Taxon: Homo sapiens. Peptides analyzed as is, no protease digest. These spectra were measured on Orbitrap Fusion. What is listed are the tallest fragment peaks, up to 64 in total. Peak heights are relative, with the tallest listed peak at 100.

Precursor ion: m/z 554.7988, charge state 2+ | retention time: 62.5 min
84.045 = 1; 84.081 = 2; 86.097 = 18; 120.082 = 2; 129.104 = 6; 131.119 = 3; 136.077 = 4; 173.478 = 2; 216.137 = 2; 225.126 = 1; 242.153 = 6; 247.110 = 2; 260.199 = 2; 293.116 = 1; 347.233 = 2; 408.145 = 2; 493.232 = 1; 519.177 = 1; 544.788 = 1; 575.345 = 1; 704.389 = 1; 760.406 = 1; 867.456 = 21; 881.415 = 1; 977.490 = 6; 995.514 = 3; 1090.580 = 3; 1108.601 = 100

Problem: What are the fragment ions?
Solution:
260.199	y2 +KL
347.233	y3 +S
575.345	y5 +DI
704.389	y6 +E
867.456	y7 +Y
995.514	y8 +Q
242.153	b2 +IQ
225.126	b2-NH3
1108.601	precursor
408.145	int(YED)
84.045	imm(E-H2O)
84.081	imm(K-NH3)
86.097	imm(L/I)
136.077	imm(Y)

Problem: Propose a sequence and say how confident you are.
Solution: IQYEDISKL
Conf.: 0.99

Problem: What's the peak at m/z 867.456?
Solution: The peak at m/z 867.456 is the ion y7, which here means the last 7 residues (YEDISKL), charge 1+.